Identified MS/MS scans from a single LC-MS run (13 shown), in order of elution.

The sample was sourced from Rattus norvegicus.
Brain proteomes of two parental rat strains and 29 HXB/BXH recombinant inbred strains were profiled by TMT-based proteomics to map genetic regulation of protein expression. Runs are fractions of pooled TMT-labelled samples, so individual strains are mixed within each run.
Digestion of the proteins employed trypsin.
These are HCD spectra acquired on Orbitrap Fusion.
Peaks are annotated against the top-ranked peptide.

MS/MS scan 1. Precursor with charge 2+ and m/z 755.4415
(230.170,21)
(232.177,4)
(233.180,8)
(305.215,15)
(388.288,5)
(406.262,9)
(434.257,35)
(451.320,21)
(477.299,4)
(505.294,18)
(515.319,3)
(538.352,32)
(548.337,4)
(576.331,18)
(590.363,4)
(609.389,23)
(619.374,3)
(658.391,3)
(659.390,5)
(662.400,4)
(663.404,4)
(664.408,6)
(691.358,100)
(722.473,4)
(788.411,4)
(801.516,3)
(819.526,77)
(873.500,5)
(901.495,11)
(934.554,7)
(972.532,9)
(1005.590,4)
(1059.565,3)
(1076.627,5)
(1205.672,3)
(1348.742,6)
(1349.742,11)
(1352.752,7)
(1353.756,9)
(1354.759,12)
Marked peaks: 451.320: y1 +K[+304.2071] | 538.352: y2 +S | 609.389: y3 +A | 722.473: y4 +L | 819.526: y5 +P | 934.554: y6 +D | 1005.590: y7 +A | 1076.627: y8 +A | 434.257: b1 +[+304.2071]-E | 505.294: b2 +A | 576.331: b3 +A | 691.358: b4 +D | 788.411: b5 +P | 901.495: b6 +L | 972.532: b7 +A | 1059.565: b8 +S | 801.516: y5-H2O | 406.262: a1 | 477.299: a2 | 548.337: a3 | 873.500: a6 | 305.215: cleaved tag
ID: [+304.2071]-EAADPLASK[+304.2071], 0.99
Formula: C54[13C]14H114N12[15N]4O21
Bond coverage: 8 of 8
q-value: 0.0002
Protein match: Coatomer subunit beta (Copb1, P23514)

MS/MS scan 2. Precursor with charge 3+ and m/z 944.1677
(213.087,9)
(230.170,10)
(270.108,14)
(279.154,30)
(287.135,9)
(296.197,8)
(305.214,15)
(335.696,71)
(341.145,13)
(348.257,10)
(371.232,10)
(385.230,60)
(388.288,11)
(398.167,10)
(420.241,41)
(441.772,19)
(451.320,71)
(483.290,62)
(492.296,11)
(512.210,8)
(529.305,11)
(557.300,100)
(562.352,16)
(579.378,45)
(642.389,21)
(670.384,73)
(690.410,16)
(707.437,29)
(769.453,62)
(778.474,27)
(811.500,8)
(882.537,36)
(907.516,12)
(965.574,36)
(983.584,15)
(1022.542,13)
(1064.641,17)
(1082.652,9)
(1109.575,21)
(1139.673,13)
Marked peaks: 451.320: y1 +K[+304.2071] | 579.378: y2 +Q | 707.437: y3 +Q | 778.474: y4 +A | 907.516: y5 +E | 1022.542: y6 +D | 1109.575: y7 +S | 420.241: b1 +[+304.2071]-D | 557.300: b2 +H | 279.154: b2++ | 670.384: b3 +I | 335.696: b3++ | 769.453: b4 +V | 385.230: b4++ | 882.537: b5 +L | 441.772: b5++ | 983.584: b6 +T | 492.296: b6++ | 1082.652: b7 +V | 1139.673: b8 +G | 562.352: y2-NH3 | 690.410: y3-NH3 | 965.574: b6-H2O | 483.290: b6-H2O++ | 1064.641: b7-H2O | 529.305: a2 | 642.389: a3 | 213.087: int(PD) | 270.108: int(GPD) | 341.145: int(PDQ) | 371.232: int(LTVG) | 398.167: int(GPDQ) | 305.214: cleaved tag
ID: [+304.2071]-DHIVLTVGPDQNQSDEAQQK[+304.2071], 0.99
Formula: C108[13C]14H198N30[15N]4O42
Bond coverage: 15 of 19
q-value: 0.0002
Protein match: Ribosomal oxygenase 2 (Riox2, Q8CFC1)

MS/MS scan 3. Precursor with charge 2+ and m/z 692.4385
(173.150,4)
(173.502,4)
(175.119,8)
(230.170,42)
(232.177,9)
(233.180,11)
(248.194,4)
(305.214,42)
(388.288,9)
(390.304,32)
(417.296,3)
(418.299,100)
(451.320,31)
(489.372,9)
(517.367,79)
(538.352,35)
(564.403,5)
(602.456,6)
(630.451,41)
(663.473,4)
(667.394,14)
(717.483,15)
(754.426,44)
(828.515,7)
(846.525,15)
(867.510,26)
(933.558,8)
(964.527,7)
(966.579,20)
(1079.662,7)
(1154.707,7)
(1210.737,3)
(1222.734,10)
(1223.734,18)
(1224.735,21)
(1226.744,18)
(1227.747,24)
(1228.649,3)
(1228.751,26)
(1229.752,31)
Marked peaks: 451.320: y1 +K[+304.2071] | 538.352: y2 +S | 667.394: y3 +E | 754.426: y4 +S | 867.510: y5 +I | 966.579: y6 +V | 418.299: b1 +[+304.2071]-L | 517.367: b2 +V | 630.451: b3 +I | 717.483: b4 +S | 846.525: b5 +E | 933.558: b6 +S | 828.515: b5-H2O | 390.304: a1 | 489.372: a2 | 602.456: a3 | 305.214: cleaved tag
ID: [+304.2071]-LVISESK[+304.2071], 0.99
Formula: C50[13C]14H112N10[15N]4O18
Bond coverage: 6 of 6
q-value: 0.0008

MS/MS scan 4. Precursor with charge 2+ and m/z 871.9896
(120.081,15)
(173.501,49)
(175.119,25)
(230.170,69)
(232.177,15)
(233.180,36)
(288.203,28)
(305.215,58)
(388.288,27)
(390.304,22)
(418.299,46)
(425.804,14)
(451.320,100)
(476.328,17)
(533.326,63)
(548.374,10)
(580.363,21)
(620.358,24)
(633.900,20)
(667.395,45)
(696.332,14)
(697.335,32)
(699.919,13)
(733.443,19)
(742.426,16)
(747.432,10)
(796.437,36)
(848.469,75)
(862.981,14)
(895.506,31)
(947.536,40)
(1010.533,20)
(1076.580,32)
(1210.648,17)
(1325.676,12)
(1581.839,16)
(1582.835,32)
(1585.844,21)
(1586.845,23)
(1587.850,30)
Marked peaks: 451.320: y1 +K[+304.2071] | 580.363: y2 +E | 667.395: y3 +S | 796.437: y4 +E | 895.506: y5 +V | 1010.533: y6 +D | 1210.648: y8 +SL | 1325.676: y9 +D | 418.299: b1 +[+304.2071]-L | 533.326: b2 +D | 620.358: b3 +S | 733.443: b4 +L | 848.469: b5 +D | 947.536: b6 +V | 1076.580: b7 +E | 390.304: a1 | 862.981: parent-H2O++ | 305.215: cleaved tag
ID: [+304.2071]-LDSLDVESEK[+304.2071], 0.99
Formula: C63[13C]14H129N13[15N]4O27
Bond coverage: 9 of 9
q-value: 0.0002

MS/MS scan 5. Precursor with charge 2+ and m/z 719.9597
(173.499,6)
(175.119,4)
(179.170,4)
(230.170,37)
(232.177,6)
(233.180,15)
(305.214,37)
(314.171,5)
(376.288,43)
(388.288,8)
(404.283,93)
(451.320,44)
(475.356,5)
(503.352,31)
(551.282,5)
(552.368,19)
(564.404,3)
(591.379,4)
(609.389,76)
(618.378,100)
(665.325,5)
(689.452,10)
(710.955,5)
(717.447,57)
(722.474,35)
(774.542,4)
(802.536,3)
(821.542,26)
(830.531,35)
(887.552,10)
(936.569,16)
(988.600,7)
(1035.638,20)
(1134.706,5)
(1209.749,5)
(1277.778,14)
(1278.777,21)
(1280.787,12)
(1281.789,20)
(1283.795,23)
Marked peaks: 451.320: y1 +K[+304.2071] | 552.368: y2 +T | 609.389: y3 +G | 722.474: y4 +I | 821.542: y5 +V | 936.569: y6 +D | 1035.638: y7 +V | 404.283: b1 +[+304.2071]-V | 503.352: b2 +V | 618.378: b3 +D | 717.447: b4 +V | 830.531: b5 +I | 887.552: b6 +G | 988.600: b7 +T | 591.379: y3-H2O | 376.288: a1 | 475.356: a2 | 689.452: a4 | 802.536: a5 | 710.955: parent-H2O++ | 314.171: int(VDV) | 305.214: cleaved tag
ID: [+304.2071]-VVDVIGTK[+304.2071], 0.99
Formula: C53[13C]14H117N11[15N]4O18
Bond coverage: 7 of 7
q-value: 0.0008
Protein match: cAMP-dependent protein kinase type II-beta regulatory subunit (Prkar2b, P12369)

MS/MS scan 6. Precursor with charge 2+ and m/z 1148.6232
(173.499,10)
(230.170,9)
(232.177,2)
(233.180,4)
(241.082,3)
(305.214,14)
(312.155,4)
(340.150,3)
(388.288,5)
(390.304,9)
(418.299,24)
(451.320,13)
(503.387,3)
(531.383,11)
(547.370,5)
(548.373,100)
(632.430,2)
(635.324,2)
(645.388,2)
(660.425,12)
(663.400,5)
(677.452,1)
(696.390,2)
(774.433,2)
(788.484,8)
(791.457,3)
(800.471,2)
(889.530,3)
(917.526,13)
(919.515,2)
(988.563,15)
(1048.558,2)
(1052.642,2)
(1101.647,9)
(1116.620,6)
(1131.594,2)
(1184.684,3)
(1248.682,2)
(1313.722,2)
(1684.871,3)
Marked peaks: 451.320: y1 +K[+304.2071] | 548.373: y2 +P | 663.400: y3 +D | 791.457: y4 +Q | 919.515: y5 +Q | 1048.558: y6 +E | 418.299: b1 +[+304.2071]-L | 531.383: b2 +L | 660.425: b3 +E | 788.484: b4 +Q | 917.526: b5 +E | 988.563: b6 +A | 1101.647: b7 +L | 1248.682: b8 +M[+15.9949] | 645.388: y3-H2O | 774.433: y4-NH3 | 1131.594: y7-CH4SO | 1184.684: b8-CH4SO | 1313.722: b9-CH4SO | 1684.871: b12-CH4SO | 390.304: a1 | 503.387: a2 | 632.430: a3 | 889.530: a5 | 1116.620: parent-CH4SO++ | 305.214: cleaved tag
ID: [+304.2071]-LLEQEALM[+15.9949]EQQDPK[+304.2071], 0.99
Formula: C87[13C]14H168N20[15N]4O33S
Bond coverage: 13 of 13
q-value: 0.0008
Protein match: Formin-like 2 (Fmnl2, A0ABK0LBX3)

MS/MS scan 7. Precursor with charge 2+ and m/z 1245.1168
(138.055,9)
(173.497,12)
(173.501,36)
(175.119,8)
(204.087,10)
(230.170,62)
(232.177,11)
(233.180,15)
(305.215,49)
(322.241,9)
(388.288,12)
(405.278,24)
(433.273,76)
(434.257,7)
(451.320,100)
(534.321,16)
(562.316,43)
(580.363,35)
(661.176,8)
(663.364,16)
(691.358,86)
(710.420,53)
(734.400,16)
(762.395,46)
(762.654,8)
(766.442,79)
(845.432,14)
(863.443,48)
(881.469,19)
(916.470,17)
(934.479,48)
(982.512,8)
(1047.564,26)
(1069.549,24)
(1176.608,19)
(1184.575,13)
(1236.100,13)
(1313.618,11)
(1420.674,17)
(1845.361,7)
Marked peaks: 451.320: y1 +K[+304.2071] | 580.363: y2 +E | 766.442: y3 +W | 881.469: y4 +D | 982.512: y5 +T | 1069.549: y6 +S | 1184.575: y7 +D | 1313.618: y8 +E | 433.273: b1 +[+304.2071]-Q | 562.316: b2 +E | 691.358: b3 +E | 762.395: b4 +A | 863.443: b5 +T | 934.479: b6 +A | 1047.564: b7 +L | 1176.608: b8 +E | 1420.674: b10 +ED | 845.432: b5-H2O | 916.470: b6-H2O | 405.278: a1 | 534.321: a2 | 663.364: a3 | 734.400: a4 | 1236.100: parent-H2O++ | 305.215: cleaved tag
ID: [+304.2071]-QEEATALEEDSTDWEK[+304.2071], 0.99
Formula: C94[13C]14H167N21[15N]4O41
Bond coverage: 15 of 15
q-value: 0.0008
Protein match: Synapse-associated protein 1 (Syap1, A6K2N4)

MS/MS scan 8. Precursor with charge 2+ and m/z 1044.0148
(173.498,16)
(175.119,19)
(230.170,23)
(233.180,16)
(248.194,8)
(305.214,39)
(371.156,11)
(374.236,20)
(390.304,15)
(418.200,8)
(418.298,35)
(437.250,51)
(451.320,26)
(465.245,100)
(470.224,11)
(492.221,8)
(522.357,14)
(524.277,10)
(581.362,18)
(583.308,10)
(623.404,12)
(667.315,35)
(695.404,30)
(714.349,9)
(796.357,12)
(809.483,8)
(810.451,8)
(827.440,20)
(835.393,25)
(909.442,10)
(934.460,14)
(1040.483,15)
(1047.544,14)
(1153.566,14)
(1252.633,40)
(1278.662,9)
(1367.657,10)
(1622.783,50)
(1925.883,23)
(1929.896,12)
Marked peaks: 175.119: y1 +R | 667.315: y6 | 796.357: y7 +E | 909.442: y8 +I | 1040.483: y9 +M | 1153.566: y10 +I | 1252.633: y11 +V | 1367.657: y12 +D | 1622.783: y15 +PGT | 465.245: b1 +[+304.2071]-C[+57.0215] | 835.393: b5 | 934.460: b6 +V | 1047.544: b7 +I | 492.221: y4-NH3 | 437.250: a1 | 371.156: int(PGTD) | 470.224: int(PGTDV) | 583.308: int(PGTDVI) | 305.214: cleaved tag
ID: [+304.2071]-C[+57.0215]PGTDVIMIESANYGR, 0.99
Formula: C82[13C]7H144N22[15N]2O29S2
Bond coverage: 9 of 15
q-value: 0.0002

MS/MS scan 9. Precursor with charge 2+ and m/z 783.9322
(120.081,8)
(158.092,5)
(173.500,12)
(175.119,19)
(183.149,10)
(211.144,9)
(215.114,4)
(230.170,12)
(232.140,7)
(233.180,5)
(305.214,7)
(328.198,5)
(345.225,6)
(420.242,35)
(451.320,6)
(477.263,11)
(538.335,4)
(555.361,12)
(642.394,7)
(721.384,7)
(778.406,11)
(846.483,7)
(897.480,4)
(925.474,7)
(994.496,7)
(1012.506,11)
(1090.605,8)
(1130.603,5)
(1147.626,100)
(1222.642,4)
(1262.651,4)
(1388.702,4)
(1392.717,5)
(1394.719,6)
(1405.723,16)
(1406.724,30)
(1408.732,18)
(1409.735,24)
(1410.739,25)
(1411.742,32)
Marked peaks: 175.119: y1 +R | 232.140: y2 +G | 345.225: y3 +I | 555.361: y5 +PI | 642.394: y6 +S | 846.483: y8 +GF | 1090.605: y10 +PF | 1147.626: y11 +G | 420.242: b1 +[+304.2071]-D | 477.263: b2 +G | 721.384: b4 +PF | 778.406: b5 +G | 925.474: b6 +F | 1012.506: b7 +S | 1222.642: b9 +PI | 158.092: y1-NH3 | 215.114: y2-NH3 | 328.198: y3-NH3 | 538.335: y5-NH3 | 1130.603: y11-NH3 | 994.496: b7-H2O | 897.480: a6 | 183.149: int(PI-CO) | 211.144: int(PI) | 120.081: immonium F | 305.214: cleaved tag
ID: [+304.2071]-DGPFGFSPIIGR, 0.99
Formula: C67[13C]7H112N16[15N]2O19
Bond coverage: 9 of 11
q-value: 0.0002
Protein match: Neuropilin and tolloid-like protein 1 (Neto1, D4AAD6)

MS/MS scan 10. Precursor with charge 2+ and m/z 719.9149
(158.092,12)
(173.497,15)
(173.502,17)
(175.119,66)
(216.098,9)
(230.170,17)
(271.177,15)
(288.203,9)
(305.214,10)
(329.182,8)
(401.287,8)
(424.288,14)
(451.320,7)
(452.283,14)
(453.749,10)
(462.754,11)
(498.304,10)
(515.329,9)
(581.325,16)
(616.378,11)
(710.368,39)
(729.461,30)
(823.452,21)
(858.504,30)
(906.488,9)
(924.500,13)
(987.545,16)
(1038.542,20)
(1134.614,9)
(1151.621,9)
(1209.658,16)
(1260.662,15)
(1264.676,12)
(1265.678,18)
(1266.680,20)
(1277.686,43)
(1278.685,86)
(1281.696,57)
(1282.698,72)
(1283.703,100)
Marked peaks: 175.119: y1 +R | 288.203: y2 +I | 401.287: y3 +L | 515.329: y4 +N | 616.378: y5 +T | 729.461: y6 +L | 858.504: y7 +E | 987.545: y8 +E | 452.283: b1 +[+304.2071]-F | 581.325: b2 +E | 710.368: b3 +E | 823.452: b4 +L | 924.500: b5 +T | 1038.542: b6 +N | 1151.621: b7 +L | 158.092: y1-NH3 | 271.177: y2-NH3 | 498.304: y4-NH3 | 906.488: b5-H2O | 424.288: a1 | 216.098: int(TN) | 329.182: int(LTN) | 305.214: cleaved tag
ID: [+304.2071]-FEELTNLIR, 0.99
Formula: C59[13C]7H108N14[15N]2O19
Bond coverage: 8 of 8
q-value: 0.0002
Protein match: Eukaryotic translation initiation factor 3 subunit C (Eif3c, B5DFC8)

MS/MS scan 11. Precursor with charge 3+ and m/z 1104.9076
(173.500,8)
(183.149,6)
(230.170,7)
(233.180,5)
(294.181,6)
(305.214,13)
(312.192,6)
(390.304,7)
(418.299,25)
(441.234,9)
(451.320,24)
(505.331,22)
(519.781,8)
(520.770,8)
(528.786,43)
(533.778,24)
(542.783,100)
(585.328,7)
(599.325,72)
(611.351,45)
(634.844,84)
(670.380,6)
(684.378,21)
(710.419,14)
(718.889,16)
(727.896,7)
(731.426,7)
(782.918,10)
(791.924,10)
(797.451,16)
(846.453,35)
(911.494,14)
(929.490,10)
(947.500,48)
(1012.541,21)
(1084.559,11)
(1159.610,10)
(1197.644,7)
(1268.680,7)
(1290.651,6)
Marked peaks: 451.320: y1 +K[+304.2071] | 611.351: y2 +C[+57.0215] | 710.419: y3 +V | 797.451: y4 +S | 911.494: y5 +N | 1012.541: y6 +T | 1159.610: y7 +F | 1290.651: y8 +M | 418.299: b1 +[+304.2071]-I | 505.331: b2 +S | 731.426: b4 +PE | 846.453: b5 +D | 947.500: b6 +T | 1084.559: b7 +H | 542.783: b7++ | 1197.644: b8 +L | 599.325: b8++ | 1268.680: b9 +A | 634.844: b9++ | 684.378: b10++ +V | 727.896: b11++ +S | 791.924: b12++ +Q | 929.490: b6-H2O | 533.778: b7-H2O++ | 718.889: b11-H2O++ | 782.918: b12-H2O++ | 390.304: a1 | 294.181: int(PLT-H2O) | 312.192: int(PLT) | 441.234: int(PLTE) | 305.214: cleaved tag
ID: [+304.2071]-ISPEDTHLAVSQPLTEMFTNSVC[+57.0215]K[+304.2071], 0.99
Formula: C132[13C]14H236N32[15N]4O46S2
Bond coverage: 19 of 23
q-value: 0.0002
Protein match: Small glutamine-rich tetratricopeptide repeat-containing protein beta (Sgtb, Q80W98)

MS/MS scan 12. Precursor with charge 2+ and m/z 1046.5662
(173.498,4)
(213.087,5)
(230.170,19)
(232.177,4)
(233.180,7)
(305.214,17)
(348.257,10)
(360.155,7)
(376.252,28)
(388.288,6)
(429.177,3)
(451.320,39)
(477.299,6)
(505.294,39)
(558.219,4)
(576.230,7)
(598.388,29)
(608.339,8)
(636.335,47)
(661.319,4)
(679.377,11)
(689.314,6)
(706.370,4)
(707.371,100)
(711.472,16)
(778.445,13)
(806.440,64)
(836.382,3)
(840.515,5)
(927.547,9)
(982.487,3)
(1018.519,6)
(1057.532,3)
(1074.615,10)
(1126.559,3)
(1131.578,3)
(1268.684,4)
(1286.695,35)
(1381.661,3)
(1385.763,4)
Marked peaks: 451.320: y1 +K[+304.2071] | 598.388: y2 +F | 711.472: y3 +L | 840.515: y4 +E | 927.547: y5 +S | 1074.615: y6 +F | 1286.695: y8 +PD | 1385.763: y9 +V | 376.252: b1 +[+304.2071]-A | 505.294: b2 +E | 636.335: b3 +M | 707.371: b4 +A | 806.440: b5 +V | 1018.519: b7 +PD | 1381.661: b10 +FSE | 1268.684: y8-H2O | 348.257: a1 | 477.299: a2 | 608.339: a3 | 679.377: a4 | 778.445: a5 | 213.087: int(PD) | 360.155: int(PDF) | 576.230: int(PDFSE) | 689.314: int(PDFSEL) | 305.214: cleaved tag
ID: [+304.2071]-AEMAVPDFSELFK[+304.2071], 0.99
Formula: C84[13C]14H152N16[15N]4O27S
Bond coverage: 11 of 12
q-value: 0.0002
Protein match: Endoplasmic reticulum transmembrane helix translocase (Atp13a1, A6KAB6)

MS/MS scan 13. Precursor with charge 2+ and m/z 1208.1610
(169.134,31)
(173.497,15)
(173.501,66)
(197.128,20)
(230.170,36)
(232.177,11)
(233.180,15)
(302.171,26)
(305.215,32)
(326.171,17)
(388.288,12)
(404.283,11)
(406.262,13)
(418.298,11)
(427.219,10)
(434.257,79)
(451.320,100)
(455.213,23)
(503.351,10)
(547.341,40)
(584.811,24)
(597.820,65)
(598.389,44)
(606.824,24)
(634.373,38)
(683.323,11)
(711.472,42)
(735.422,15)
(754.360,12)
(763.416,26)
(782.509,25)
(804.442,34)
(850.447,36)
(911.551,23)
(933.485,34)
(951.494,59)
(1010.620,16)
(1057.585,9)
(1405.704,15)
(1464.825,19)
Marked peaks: 451.320: y1 +K[+304.2071] | 598.389: y2 +F | 711.472: y3 +L | 782.509: y4 +A | 911.551: y5 +E | 1010.620: y6 +V | 1464.825: y10 | 434.257: b1 +[+304.2071]-E | 547.341: b2 +I | 634.373: b3 +S | 763.416: b4 +E | 850.447: b5 +S | 951.494: b6 +T | 1405.704: b10 | 933.485: b6-H2O | 406.262: a1 | 735.422: a4 | 169.134: int(PV-CO) | 197.128: int(PV) | 326.171: int(PVE) | 427.219: int(TPVE) | 455.213: int(PVEE) | 683.323: int(PVEEVE) | 305.215: cleaved tag
ID: [+304.2071]-EISESTPVEEVEALFK[+304.2071], 0.99
Formula: C96[13C]14H177N19[15N]4O36
Bond coverage: 12 of 15
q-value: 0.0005
Protein match: La ribonucleoprotein 4B (Larp4b, A0A8I6AUI4)